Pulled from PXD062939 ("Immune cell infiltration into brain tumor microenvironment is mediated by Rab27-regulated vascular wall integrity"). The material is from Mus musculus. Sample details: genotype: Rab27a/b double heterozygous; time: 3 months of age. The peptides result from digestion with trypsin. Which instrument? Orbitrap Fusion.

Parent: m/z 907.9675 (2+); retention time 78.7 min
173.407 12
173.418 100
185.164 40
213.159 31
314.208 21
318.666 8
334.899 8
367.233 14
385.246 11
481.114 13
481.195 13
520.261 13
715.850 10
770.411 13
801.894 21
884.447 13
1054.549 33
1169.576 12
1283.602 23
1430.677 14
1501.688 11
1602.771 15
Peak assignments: 1054.549 [y9], 1169.576 [y10], 1283.602 [y11], 1430.677 [y12], 715.850 [y12++], 1602.771 [y14], 801.894 [y14++], 213.159 [b2], 314.208 [b3], 385.246 [b4], 367.233 [b4-H2O], 185.164 [a2]
Likeliest peptide: VITAFNDDLNHLDSLK
Confidence: strong, 90%
Modified residues: none
Molecular formula: C80H127N21O27
Theoretical neutral mass: 1813.9210 Da
Mass error: -0.3 ppm
Cleavages seen: 6 of 15
Source protein: Beta-globin (Hbbt1, A8DUL0)
Residues: 68-83
Species: Mus musculus
Measured neutral mass: 1813.920 Da